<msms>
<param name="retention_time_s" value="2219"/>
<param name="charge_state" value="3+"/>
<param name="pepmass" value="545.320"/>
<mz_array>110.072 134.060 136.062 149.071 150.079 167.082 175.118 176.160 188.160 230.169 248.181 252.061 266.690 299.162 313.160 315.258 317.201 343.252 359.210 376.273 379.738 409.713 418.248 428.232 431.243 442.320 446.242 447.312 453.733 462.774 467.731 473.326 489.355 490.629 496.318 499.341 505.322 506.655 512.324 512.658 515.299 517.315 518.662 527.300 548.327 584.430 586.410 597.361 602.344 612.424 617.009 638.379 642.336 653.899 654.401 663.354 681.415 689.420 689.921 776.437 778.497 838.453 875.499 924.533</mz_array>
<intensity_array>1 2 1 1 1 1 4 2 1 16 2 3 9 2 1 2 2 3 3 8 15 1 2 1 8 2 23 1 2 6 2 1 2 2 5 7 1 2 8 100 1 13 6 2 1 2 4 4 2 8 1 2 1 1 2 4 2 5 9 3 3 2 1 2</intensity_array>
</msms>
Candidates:
#1 (+229.16)-LVGIPS(+79.97)PEK(+229.16)R 99%
Elemental formula: C65[13C]8H127N16[15N]2O21P
Theoretical neutral mass: 1632.9370 Da
Intensity explained: 54%
Bonds covered: 7 of 9
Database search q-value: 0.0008
Order not fixed by the main ion series: P5-S6, P7-E8
Ions assigned:
precursor-H3PO4+++	512.658
cleaved tag	230.169
y4++	379.738
y2++	266.690
b4	612.424
b3	499.341
y6-H3PO4++	462.774
y9-H3PO4++	597.361
y1	175.118
b6-H3PO4	778.497
b1	343.252
a4	584.430
b2	442.320
a1	315.258
y6-H3PO4	924.533

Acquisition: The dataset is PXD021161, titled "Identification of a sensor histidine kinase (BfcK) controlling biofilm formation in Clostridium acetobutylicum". organism=Clostridium acetobutylicum. Sample details: medium: P2 fermentation medium. The protease used was trypsin. Acquired on Q Exactive with HCD.